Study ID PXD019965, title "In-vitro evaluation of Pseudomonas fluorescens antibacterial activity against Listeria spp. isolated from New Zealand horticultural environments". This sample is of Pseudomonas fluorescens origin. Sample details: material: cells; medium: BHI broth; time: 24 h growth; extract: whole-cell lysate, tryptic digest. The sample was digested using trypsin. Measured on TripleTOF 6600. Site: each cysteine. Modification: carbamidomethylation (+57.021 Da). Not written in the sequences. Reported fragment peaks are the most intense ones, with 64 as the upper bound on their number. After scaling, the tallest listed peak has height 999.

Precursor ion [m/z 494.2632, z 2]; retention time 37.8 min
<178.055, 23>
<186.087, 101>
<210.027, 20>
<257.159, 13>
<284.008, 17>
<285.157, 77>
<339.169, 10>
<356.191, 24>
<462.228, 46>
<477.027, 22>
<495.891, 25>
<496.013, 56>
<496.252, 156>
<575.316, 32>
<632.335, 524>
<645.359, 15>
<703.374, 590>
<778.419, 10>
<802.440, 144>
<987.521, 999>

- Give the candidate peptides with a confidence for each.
    ANVAGIDATR (strong, 95%)

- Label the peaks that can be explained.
  b2: 186.087
a3: 257.159
b3: 285.157
b4-NH3: 339.169
b4: 356.191
y4: 462.228
y5: 575.316
y6: 632.335
y7: 703.374
y8: 802.440
parent: 987.521